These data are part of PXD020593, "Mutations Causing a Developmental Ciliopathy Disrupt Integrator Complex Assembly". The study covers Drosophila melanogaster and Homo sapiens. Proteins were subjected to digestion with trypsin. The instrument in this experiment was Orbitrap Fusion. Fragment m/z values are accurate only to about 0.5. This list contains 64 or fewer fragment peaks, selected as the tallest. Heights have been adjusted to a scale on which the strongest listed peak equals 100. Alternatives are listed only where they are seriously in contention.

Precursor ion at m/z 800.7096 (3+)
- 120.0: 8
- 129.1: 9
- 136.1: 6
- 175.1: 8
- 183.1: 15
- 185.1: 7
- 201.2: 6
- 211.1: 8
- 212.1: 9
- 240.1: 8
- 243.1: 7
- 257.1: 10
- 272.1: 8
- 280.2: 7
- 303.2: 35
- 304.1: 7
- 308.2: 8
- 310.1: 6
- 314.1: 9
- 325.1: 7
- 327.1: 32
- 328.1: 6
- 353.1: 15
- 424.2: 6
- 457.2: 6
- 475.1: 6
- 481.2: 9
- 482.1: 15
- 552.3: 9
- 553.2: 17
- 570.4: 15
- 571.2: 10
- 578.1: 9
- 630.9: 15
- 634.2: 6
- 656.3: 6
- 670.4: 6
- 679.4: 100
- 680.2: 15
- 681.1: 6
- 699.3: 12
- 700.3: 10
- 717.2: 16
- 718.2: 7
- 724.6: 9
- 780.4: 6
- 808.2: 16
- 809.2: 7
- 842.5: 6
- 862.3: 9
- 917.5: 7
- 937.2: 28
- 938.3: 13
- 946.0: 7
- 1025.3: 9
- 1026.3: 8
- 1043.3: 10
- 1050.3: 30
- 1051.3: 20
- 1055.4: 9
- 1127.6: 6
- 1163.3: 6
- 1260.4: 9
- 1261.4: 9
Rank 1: QQIEAFPNDPPILEETC[+57.0215]DQR
Est. probability: 99%
Not ruled out: none found
Molecular formula: C102H158N28O37S; Error: +0.3 ppm; Precursor neutral mass: 2399.107 Da
Interpreted peaks: 175.1 y1; 303.2 y2; 578.1 y4; 808.2 y6; 937.2 y7; 1050.3 y8; 1163.3 y9; 1260.4 y10; 630.9 y10++; 842.5 y14++; 257.1 b2; 129.1 b2++; 717.2 b6; 1043.3 b9; 670.4 y11-H2O++; 1127.6 y19-H2O++; 353.1 b3-NH3; 481.2 b4-H2O; 482.1 b4-NH3; 552.3 b5-H2O; 553.2 b5-NH3; 699.3 b6-H2O; 1025.3 b9-H2O; 570.4 b5 or b10++; 679.4 y11++ or y5; 120.0 F immonium; 718.2 b6 iso1; 809.2 y6 iso1; 938.3 y7 iso1; 1051.3 y8 iso1; 1261.4 y10 iso1